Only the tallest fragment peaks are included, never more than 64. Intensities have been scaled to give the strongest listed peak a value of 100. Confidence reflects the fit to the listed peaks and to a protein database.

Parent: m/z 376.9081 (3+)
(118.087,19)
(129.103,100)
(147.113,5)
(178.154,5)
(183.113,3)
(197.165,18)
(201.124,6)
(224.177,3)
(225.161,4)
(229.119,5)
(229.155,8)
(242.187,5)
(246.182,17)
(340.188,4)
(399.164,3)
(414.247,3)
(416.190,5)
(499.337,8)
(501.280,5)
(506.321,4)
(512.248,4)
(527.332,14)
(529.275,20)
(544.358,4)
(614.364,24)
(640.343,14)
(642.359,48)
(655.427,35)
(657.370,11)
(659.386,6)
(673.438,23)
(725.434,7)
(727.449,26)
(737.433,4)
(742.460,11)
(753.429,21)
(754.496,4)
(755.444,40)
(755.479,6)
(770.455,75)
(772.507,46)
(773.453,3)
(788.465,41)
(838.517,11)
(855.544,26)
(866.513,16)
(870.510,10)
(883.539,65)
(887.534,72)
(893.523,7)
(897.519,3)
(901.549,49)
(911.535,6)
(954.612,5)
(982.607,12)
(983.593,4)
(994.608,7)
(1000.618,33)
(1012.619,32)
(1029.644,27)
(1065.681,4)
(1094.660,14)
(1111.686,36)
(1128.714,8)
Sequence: KLDGSRLIKV 0.99
Marked peaks: y1 = 118.087, y2 = 246.182, y7 = 772.507, y8 = 887.534, y9 = 1000.618, b2 = 242.187, b6 = 657.370, b7 = 770.455, b8 = 883.539, b9²⁺ = 506.321, y2-NH3 = 229.155, y7-H2O = 754.496, y7-NH3 = 755.479, y8-NH3 = 870.510, y9-H2O = 982.607, y9-NH3 = 983.593, b2-H2O = 224.177, b2-NH3 = 225.161, b3-NH3 = 340.188, b6-NH3 = 640.343, b7-NH3 = 753.429, b8-NH3 = 866.513, b9-NH3 = 994.608, a7 = 742.460, a8 = 855.544, parent = 1128.714, GSRL internal = 414.247, DGSR internal = 416.190

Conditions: Species of origin: Homo sapiens. Sample details: strain: HCT116; material: colon cancer cells. Digestion enzyme: none used. The peptides were measured on Orbitrap Fusion Lumos.